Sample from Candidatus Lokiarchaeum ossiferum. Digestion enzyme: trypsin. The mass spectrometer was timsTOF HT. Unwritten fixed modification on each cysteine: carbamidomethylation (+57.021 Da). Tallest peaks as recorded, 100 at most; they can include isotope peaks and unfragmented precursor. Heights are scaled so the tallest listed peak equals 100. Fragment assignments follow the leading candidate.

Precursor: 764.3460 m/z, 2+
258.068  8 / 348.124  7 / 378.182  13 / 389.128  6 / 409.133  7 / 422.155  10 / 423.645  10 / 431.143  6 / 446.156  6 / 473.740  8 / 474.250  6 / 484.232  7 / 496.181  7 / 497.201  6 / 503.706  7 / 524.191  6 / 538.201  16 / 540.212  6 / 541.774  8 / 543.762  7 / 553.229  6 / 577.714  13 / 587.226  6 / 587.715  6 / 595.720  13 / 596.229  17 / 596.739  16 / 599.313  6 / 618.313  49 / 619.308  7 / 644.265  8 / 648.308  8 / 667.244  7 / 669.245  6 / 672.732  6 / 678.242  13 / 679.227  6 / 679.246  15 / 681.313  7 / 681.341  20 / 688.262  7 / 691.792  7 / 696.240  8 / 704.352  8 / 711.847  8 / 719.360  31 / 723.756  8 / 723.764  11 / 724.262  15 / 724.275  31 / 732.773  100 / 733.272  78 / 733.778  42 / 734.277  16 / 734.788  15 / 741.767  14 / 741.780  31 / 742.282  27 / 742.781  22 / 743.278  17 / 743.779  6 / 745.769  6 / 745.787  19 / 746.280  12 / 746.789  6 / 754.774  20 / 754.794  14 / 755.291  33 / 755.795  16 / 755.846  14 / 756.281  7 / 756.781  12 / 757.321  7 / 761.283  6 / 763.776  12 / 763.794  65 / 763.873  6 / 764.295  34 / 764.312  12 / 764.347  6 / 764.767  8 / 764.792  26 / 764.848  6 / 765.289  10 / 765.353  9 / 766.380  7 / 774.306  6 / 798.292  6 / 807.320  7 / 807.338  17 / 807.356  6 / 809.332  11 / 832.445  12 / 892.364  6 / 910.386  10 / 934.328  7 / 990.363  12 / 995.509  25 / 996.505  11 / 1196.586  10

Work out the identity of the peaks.
618.31: y6, 719.36: y7 +T, 832.45: y8 +I, 995.51: y9 +Y, 541.77: y10^2 +S, 1196.59: y12 +GG, 389.13: b4, 446.16: b5 +G, 696.24: b7 +SY, 809.33: b8 +I, 910.39: b9 +T, 678.24: b7-H2O, 892.36: b9-H2O, 755.85: precursor-NH3^2, 764.35: precursor^2, 764.85: precursor^2 M+1, 765.35: precursor^2 M+2, 996.51: y9 M+1

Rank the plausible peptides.
DTDGGSYITPTSADK, 99%